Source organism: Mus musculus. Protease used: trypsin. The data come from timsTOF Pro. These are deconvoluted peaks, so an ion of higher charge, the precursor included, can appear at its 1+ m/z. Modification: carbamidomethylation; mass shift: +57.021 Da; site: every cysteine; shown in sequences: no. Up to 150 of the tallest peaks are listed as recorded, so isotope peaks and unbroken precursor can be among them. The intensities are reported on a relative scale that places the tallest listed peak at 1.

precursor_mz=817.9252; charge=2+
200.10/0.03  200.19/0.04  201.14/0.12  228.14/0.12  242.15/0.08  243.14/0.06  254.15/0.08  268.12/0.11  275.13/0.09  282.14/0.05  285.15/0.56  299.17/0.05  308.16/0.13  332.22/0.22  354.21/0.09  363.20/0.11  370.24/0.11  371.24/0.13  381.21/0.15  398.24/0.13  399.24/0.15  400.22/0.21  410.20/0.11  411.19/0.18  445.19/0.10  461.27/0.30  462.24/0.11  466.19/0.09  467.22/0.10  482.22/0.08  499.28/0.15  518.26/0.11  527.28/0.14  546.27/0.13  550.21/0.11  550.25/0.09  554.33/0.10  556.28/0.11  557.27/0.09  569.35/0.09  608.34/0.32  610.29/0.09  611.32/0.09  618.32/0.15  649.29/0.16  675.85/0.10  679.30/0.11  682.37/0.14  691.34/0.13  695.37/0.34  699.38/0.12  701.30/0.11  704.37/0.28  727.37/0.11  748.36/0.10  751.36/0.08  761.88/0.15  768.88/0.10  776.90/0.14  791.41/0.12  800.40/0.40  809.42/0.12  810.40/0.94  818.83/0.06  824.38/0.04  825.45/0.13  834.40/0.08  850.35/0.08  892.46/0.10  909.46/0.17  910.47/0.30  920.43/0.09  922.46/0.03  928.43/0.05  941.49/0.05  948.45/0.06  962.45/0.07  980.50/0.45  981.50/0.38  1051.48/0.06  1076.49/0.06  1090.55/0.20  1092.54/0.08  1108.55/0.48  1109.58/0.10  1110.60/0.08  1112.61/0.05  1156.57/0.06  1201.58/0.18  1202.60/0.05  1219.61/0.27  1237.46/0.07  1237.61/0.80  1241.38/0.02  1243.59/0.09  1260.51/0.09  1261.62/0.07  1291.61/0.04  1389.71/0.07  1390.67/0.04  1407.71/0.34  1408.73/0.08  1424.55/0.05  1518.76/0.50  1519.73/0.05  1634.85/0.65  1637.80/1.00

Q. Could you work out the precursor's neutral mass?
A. Neutral mass: 1633.836 Da; formula: (m/z − 1.00728) × 2.

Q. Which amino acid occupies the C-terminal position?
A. Lysine (K)

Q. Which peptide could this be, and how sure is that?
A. VQGLEQAVDSFEGKK
Estimated confidence: firm
Alternatives: nothing close

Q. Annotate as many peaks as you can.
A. 200.10 = internal QA, 228.14 = b2, 243.14 = internal LE, 268.12 = b3-NH3, 285.15 = b3, 381.21 = b4-NH3, 398.24 = b4, 461.27 = y4, 462.24 = internal FEGK, 527.28 = b5, 546.27 = y10-NH3++, 608.34 = y5, 610.29 = y11-H2O++, 675.85 = y12++, 695.37 = y6, 704.37 = y13++, 809.42 = parent-NH3++, 810.40 = y7, 825.45 = b8, 892.46 = y8-NH3, 909.46 = y8, 922.46 = b9-H2O, 980.50 = y9, 981.50 = y9 13C, 1090.55 = y10-H2O, 1108.55 = y10, 1156.57 = b11-H2O, 1219.61 = y11-H2O, 1237.61 = y11, 1389.71 = y13-H2O, 1390.67 = y13-NH3, 1407.71 = y13, 1518.76 = y14-NH3, 1634.85 = parent

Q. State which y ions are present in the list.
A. y4, y5, y6, y7, y8, y9, y10, y11, y12 and y13.

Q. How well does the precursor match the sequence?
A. Calc. m/z 817.9229, error +2.9 ppm.